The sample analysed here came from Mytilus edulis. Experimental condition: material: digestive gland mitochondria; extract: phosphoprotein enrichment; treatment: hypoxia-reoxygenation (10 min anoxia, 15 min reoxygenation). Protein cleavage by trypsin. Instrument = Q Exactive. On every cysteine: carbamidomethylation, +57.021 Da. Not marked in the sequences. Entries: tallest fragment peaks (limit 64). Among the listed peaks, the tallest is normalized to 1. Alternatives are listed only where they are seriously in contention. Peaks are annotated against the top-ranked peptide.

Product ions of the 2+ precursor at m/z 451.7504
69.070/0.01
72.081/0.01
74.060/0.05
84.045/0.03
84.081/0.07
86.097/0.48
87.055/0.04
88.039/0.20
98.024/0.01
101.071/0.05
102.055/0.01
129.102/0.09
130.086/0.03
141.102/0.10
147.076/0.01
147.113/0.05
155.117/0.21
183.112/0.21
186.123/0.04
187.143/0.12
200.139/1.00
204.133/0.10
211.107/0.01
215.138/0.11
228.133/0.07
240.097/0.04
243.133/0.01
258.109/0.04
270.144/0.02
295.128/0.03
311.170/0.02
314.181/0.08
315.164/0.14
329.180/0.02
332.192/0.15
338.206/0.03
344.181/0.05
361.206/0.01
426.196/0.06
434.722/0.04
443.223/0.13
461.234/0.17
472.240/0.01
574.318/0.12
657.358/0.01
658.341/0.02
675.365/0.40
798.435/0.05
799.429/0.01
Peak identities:
147.113 y1 +K
204.133 y2 +G
332.192 y3 +Q
461.234 y4 +E
574.318 y5 +L
675.365 y6 +T
228.133 b2 +NI
329.180 b3 +T
129.102 y1-H2O
130.086 y1-NH3
186.123 y2-H2O
314.181 y3-H2O
315.164 y3-NH3
443.223 y4-H2O
657.358 y6-H2O
658.341 y6-NH3
211.107 b2-NH3
311.170 b3-H2O
87.055 a1
200.139 a2
187.143 IT-CO internal
215.138 IT internal
240.097 EQ-H2O internal
243.133 LE internal
258.109 EQ internal
344.181 TLE internal
472.240 TLEQ internal
74.060 imm(T)
84.045 imm(E-H2O)
84.081 imm(K-NH3)
86.097 imm(L/I)
101.071 imm(Q)
102.055 imm(E)
Peptide: NITLEQGK (99%)
Chemical formula: C38H67N11O14
Error: -0.7 ppm
Matched intensity: 79%
Cleavages seen: 6 of 7
Observed mass: 901.486 Da
Stretches of unproven order: N1-I2